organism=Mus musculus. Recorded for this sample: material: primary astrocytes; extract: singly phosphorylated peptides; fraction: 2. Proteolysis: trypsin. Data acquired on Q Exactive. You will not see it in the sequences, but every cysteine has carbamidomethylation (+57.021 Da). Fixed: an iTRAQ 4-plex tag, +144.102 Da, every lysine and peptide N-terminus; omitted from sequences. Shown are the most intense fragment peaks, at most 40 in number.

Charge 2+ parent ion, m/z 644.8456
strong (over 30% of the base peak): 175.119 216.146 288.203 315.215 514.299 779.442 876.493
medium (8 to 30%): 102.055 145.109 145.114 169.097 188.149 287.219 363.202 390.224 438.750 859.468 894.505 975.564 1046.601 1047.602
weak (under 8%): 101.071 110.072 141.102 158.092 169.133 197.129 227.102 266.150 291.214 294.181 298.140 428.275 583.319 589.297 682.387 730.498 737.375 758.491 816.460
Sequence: AVPPVS[Phospho]PELR [99%]
PTMs: phosphorylation on S6
Formula: C52[13C]3H94N14[15N]O18P
Theoretical neutral mass: 1287.6710 Da
Precursor error: +4.4 ppm
Intensity explained: 74%
Backbone bonds with an ion: 5 of 9
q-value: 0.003
Source protein: Chromosome alignment-maintaining phosphoprotein 1 (Champ1, Q8K327)
Order taken from the database: P3-S6, P7-E8
Identified fragments: 175.119: y1, 288.203: y2, 514.299: y4, 216.146: b1, 315.215: b2, 158.092: y1-NH3, 583.319: y5-H3PO4, 682.387: y6-H3PO4, 779.442: y7-H3PO4, 390.224: y7-H3PO4++, 876.493: y8-H3PO4, 438.750: y8-H3PO4++, 975.564: y9-H3PO4, 188.149: a1, 287.219: a2, 169.133: int VP-CO, 197.129: int VP, 227.102: int PE, 294.181: int VPP, 102.055: immonium E, 145.109: intact tag